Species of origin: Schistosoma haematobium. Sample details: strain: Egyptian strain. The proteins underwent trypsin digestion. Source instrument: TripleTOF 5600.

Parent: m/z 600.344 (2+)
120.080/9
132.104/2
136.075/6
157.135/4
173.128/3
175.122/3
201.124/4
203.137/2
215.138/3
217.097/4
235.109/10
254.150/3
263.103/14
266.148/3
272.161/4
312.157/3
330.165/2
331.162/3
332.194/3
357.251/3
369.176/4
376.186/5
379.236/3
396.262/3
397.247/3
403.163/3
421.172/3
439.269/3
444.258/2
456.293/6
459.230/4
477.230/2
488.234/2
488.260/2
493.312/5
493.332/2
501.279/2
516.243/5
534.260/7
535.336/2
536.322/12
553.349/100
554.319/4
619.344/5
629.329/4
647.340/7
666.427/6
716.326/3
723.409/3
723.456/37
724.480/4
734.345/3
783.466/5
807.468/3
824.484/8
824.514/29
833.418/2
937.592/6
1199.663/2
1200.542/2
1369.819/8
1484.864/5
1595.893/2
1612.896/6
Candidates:
1) FDLTGIPPALR (confidence 99%)
PTMs: none; Formula: C56H90N14O15; Calculated mass: 1198.6710 Da; Share of listed intensity explained: 70%; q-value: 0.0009
Labelled peaks:
ion	m/z
y5	553.349
y7	723.456
y8	824.514
b2	263.103
y5-17	536.322
a2	235.109
imm F	120.080
b6	647.340
b5	534.260
y9	937.592
y4	456.293
y6	666.427
b3	376.186
b5-18	516.243
a6	619.344
b4-18	459.230
b6-18	629.329
int. LTG	272.161
int. LT	215.138
int. IPPA	379.236
y8-17	807.468
y4-17	439.269
int. LTG-18	254.150
y1	175.122
int. DLT-18	312.157
int. DLT	330.165
b4	477.230